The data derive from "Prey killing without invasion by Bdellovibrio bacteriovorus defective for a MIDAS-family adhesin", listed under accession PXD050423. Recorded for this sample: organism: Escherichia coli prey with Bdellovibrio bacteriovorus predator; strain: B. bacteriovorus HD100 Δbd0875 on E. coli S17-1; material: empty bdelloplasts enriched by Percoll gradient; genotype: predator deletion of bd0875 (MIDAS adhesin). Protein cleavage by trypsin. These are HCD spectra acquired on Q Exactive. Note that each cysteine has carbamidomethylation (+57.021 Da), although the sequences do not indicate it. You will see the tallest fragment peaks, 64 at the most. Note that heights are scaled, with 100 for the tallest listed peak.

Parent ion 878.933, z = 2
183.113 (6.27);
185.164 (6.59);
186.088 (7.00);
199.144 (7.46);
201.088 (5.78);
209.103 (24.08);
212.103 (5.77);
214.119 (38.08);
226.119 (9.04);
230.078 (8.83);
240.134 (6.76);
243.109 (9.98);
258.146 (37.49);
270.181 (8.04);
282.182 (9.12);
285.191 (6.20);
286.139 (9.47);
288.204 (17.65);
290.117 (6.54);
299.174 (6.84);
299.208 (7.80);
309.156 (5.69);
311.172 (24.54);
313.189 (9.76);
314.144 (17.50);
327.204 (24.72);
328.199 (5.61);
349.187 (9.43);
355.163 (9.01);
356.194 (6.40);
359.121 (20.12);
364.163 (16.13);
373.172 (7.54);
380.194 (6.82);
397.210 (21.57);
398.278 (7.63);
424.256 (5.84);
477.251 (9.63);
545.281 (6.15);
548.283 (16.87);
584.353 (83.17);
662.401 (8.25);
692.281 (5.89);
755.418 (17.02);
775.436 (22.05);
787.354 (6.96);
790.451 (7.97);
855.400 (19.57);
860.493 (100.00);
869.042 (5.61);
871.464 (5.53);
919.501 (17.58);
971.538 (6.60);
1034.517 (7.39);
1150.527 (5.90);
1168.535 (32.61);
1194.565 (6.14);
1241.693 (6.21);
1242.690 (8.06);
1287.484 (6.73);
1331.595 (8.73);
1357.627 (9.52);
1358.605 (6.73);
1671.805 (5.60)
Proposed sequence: GGVIVYPTDSGYALGCK
P(correct): 99%
Alternative assignments: none found
Molecular formula: C78H121N19O25S
Monoisotopic mass: 1755.8502 Da
Matched intensity: 22%
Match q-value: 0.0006
Stretches of unproven order: G1-V3, P7-D9, S10-Y12, G15-K17
Fragment matches:
- 214.119: b3
- 270.181: internal GVI
- 290.117: y2-NH3
- 299.208: a4
- 327.204: b4
- 364.163: y3
- 477.251: y4
- 548.283: y5
- 855.400: y8
- 1150.527: y11-H2O
- 1168.535: y11
- 1331.595: y12